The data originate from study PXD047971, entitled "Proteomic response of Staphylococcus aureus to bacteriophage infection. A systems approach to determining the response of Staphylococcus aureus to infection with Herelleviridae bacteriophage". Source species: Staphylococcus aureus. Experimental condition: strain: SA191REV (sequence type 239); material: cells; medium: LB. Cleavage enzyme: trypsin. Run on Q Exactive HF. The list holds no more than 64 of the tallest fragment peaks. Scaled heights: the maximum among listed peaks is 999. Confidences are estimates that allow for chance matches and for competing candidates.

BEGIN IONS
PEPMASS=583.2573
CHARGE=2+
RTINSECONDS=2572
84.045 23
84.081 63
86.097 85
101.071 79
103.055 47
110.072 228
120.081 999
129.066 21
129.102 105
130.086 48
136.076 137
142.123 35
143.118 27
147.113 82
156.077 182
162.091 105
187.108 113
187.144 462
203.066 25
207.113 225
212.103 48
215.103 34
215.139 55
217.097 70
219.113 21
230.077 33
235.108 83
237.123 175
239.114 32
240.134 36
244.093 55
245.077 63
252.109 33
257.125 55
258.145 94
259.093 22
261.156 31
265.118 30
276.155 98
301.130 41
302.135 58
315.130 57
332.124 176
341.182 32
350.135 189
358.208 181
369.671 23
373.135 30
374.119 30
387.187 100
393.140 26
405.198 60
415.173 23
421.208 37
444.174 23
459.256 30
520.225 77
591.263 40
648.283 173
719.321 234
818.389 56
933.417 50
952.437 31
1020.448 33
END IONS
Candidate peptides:
- TYYHNMVTH | toss-up, 50%
Observed mass: 1164.500 Da
Identified fragments: 156.08 (y1+); 257.13 (y2+); 369.67 (y6++); 265.12 (b2+); 239.11 (y2-H2O+); 237.12 (a2+); 110.07 (imm(H)); 136.08 (imm(Y))